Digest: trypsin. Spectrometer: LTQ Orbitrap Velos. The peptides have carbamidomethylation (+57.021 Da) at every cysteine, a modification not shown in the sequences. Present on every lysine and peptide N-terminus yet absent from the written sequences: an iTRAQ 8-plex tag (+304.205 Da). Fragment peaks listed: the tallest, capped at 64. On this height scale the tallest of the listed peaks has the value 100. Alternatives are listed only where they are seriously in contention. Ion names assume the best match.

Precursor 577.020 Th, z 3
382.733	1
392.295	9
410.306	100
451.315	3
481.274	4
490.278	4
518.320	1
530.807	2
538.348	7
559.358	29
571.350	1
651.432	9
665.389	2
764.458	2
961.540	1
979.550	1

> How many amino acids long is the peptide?
The peptide is 10 residues long.

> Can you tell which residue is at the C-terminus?
Lysine [K].

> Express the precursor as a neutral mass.
From (m/z − 1.00728) × 3 we get 1728.038 Da.

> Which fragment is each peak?
451.32 -> y1+ +K, 538.35 -> y2+ +S, 651.43 -> y3+ +L, 518.32 -> b2+ +VN, 665.39 -> b3+ +F, 764.46 -> b4+ +V, 979.55 -> b6+ +NT, 961.54 -> b6-H2O+

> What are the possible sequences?
VNFVNTVLSK, 0.99

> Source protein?
glutamate--tRNA ligase (GluRS_1, B7FQ83), residues 240 to 249.

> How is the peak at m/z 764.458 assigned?
That peak, m/z 764.458, is b4+: the first 4 residues (VNFV), charge 1+.